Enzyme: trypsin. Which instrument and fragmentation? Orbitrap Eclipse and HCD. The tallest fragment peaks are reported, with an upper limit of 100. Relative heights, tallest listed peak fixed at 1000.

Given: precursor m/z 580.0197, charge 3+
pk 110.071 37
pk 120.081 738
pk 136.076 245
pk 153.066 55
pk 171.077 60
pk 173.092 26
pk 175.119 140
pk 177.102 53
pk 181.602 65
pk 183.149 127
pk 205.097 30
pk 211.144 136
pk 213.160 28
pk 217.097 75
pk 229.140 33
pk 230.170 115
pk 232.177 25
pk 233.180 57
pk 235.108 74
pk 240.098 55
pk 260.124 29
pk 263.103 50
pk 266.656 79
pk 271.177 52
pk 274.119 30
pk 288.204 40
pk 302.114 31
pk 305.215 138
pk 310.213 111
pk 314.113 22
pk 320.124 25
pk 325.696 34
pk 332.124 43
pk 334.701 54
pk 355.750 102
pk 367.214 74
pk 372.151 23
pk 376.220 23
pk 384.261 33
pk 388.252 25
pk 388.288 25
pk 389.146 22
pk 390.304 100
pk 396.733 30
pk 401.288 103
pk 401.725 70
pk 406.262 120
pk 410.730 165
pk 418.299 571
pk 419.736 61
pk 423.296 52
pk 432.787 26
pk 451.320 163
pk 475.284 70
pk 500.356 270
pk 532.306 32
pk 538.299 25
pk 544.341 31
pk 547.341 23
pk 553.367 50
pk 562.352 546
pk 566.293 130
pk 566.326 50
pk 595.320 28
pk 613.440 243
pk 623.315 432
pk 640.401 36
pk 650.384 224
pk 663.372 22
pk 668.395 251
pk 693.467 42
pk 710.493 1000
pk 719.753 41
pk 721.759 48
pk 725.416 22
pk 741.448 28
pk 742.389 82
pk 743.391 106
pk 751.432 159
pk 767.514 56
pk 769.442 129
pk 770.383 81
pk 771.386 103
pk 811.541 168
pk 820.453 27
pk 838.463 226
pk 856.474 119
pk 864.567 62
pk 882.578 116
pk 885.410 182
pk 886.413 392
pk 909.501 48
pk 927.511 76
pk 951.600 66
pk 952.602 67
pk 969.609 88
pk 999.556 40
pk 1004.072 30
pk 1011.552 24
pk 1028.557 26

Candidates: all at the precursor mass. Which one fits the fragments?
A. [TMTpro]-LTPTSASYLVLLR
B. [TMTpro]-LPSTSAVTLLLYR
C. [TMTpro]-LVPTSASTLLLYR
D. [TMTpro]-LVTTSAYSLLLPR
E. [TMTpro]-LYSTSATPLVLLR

The answer is E.

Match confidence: near certain
What each peak is: {"175.119": "y1", "288.204": "y2", "401.288": "y3", "500.356": "y4", "613.440": "y5", "710.493": "y6", "355.750": "y6^2", "811.541": "y7", "882.578": "y8", "969.609": "y9", "418.299": "b1", "668.395": "b3", "769.442": "b4", "856.474": "b5", "927.511": "b6", "1028.557": "b7", "271.177": "y2-17", "384.261": "y3-17", "693.467": "y6-17", "864.567": "y8-18", "432.787": "y8-18^2", "951.600": "y9-18", "650.384": "b3-18", "751.432": "b4-18", "838.463": "b5-18", "909.501": "b6-18", "390.304": "a1", "553.367": "a2", "640.401": "a3", "741.448": "a4", "173.092": "AT internal", "183.149": "PL-28 internal", "211.144": "PL internal", "213.160": "LV internal", "260.124": "TSA internal", "310.213": "PLV internal", "423.296": "PLVL internal", "136.076": "immonium Y", "305.215": "whole tag", "952.602": "y9-18 iso1"}